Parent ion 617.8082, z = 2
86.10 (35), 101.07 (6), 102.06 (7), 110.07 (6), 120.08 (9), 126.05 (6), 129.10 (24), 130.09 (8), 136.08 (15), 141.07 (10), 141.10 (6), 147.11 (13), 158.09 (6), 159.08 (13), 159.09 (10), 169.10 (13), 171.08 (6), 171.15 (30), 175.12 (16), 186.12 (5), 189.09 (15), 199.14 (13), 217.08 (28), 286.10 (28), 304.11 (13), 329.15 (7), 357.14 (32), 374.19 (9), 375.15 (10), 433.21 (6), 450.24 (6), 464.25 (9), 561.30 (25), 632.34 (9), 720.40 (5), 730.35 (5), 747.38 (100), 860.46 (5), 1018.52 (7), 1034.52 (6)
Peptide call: SESAIPAEQFR - almost certain, 99%
Theoretical neutral mass: 1233.5990 Da; Precursor error: +2.3 ppm; Matched intensity: 67%; Observed mass: 1233.602 Da; Order taken from the database: S1-E2, P6-E8, Q9-F10
Peaks accounted for: 175.12: y1 | 450.24: y3 | 747.38: y6 | 374.19: y6²⁺ | 860.46: y7 | 1018.52: y9 | 217.08: b2 | 304.11: b3 | 375.15: b4 | 158.09: y1-NH3 | 730.35: y6-NH3 | 286.10: b3-H2O | 357.14: b4-H2O | 189.09: a2 | 141.07: int(SA-H2O) | 141.10: int(PA-CO) | 159.08: int(SA) | 169.10: int(PA) | 329.15: int(AEQ) | 86.10: imm L/I | 101.07: imm Q | 102.06: imm E | 120.08: imm F

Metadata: The peptides come from proteins digested with trypsin. Instrument for these spectra: Q Exactive.